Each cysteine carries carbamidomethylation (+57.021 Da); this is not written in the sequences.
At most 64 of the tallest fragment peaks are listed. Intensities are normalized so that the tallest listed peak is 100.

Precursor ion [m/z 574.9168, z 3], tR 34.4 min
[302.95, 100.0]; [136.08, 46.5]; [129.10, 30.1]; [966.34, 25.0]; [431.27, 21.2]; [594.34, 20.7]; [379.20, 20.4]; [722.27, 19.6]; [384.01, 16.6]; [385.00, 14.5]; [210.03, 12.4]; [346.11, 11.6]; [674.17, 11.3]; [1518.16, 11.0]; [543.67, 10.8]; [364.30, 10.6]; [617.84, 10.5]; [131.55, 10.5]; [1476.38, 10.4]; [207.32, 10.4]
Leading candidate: YRDDGDEDYYKQR (0.90)
Modified residues: none; Chemical formula: C73H103N21O28; Calculated mass: 1721.7281 Da; Cleavages seen: 4 of 12; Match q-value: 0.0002; Species: Homo sapiens; Observed mass: 1721.729 Da; Order not shown by the fragments: Y1-D6, E7-D8, K11-R13
Matched peaks:
136.08	immonium Y
966.34	b8
431.27	y3
594.34	y4
379.20	y5++
722.27	b6

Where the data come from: The specimen is from Homo sapiens. Digestion was done with trypsin. How were the spectra acquired? On Q Exactive HF, using HCD.